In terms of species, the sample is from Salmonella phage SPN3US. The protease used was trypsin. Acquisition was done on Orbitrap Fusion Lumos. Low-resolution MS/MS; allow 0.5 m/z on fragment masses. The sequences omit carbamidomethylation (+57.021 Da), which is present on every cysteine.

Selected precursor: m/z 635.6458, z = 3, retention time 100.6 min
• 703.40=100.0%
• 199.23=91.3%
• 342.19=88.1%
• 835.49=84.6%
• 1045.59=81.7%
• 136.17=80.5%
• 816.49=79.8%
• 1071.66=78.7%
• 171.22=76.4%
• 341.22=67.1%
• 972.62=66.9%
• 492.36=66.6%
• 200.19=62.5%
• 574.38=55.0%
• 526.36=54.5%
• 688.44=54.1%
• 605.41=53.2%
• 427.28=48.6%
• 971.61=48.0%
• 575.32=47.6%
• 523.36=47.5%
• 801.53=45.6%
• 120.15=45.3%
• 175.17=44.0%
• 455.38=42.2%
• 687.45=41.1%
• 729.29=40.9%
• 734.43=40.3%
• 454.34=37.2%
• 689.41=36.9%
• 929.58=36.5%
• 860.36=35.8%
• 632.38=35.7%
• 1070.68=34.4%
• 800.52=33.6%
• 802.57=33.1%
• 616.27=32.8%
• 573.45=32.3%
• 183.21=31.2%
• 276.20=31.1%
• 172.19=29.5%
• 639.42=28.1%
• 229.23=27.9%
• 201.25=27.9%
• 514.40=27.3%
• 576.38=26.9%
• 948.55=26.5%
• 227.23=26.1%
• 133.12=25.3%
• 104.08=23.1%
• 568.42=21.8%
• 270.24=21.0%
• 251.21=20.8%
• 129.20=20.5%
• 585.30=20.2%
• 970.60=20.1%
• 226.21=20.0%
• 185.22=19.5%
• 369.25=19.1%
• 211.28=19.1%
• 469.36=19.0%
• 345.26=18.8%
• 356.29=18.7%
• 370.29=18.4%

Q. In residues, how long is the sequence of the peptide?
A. Residues: 16.

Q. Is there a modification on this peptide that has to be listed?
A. None.

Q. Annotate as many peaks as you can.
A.
| m/z | ion |
|---|---|
| 104.08 | immonium M |
| 120.15 | immonium F |
| 175.17 | y1+ |
| 229.23 | y2-NH3+ |
| 251.21 | b4++ |
| 276.20 | b2+ |
| 345.26 | y3+ |
| 492.36 | y4+ |
| 514.40 | y9-H2O++ |
| 523.36 | y9++ |
| 605.41 | y5+ |
| 616.27 | b5+ |
| 729.29 | b6+ |
| 734.43 | y6+ |
| 835.49 | y7+ |
| 860.36 | b7+ |
| 948.55 | y8+ |
| 1045.59 | y9+ |

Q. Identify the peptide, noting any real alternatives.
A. DCPQDIMPLTELFVAR
Probability correct: 0.99

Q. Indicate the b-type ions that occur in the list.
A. b2, b4, b5, b6 and b7.

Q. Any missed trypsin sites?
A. Zero missed sites.

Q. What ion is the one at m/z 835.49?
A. The peak at m/z 835.49 is y7+: the last 7 residues (TELFVAR), charge 1+.

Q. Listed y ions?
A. y1, y3, y4, y5, y6, y7, y8 and y9.